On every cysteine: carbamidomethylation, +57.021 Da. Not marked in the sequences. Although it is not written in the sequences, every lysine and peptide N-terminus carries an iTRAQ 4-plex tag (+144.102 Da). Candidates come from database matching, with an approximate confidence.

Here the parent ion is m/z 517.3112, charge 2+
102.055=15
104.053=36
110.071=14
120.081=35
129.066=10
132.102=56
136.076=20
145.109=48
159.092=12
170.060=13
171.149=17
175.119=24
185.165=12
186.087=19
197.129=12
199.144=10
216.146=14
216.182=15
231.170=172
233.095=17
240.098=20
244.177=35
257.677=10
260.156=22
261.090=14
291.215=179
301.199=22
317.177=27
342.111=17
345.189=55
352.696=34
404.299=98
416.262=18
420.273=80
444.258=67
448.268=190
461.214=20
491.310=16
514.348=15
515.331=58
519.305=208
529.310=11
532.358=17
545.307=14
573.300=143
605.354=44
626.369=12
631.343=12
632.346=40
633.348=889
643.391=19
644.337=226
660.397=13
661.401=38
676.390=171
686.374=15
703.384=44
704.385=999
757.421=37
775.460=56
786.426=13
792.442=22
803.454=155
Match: VGFANAVVL (prob. 99%)
Chemical formula: C46[13C]3H80N11[15N]O12
Theoretical neutral mass: 1032.6090 Da
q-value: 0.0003
Taxon: Mus musculus
Annotated peaks:
mz,ion
120.081,F immonium
132.102,y(1)
145.109,whole tag
171.149,VV-CO internal
186.087,AN internal
199.144,VV internal
216.182,a(1)
231.170,y(2)
244.177,b(1)
301.199,b(2)
420.273,a(3)
448.268,b(3)
491.310,a(4)
519.305,b(4)
605.354,a(5)
633.348,b(5)
676.390,a(6)
686.374,b(6)-H2O
704.385,b(6)
775.460,a(7)
786.426,b(7)-NH3
803.454,b(7)

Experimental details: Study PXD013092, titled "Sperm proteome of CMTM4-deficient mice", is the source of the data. The sample is from Mus musculus. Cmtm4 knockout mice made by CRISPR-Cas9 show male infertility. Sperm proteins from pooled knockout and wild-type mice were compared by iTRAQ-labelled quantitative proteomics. The sample: material: sperm; itraq mix: Cmtm4 knockout and wild type. Digest: trypsin. Mass spectrometer: Q Exactive.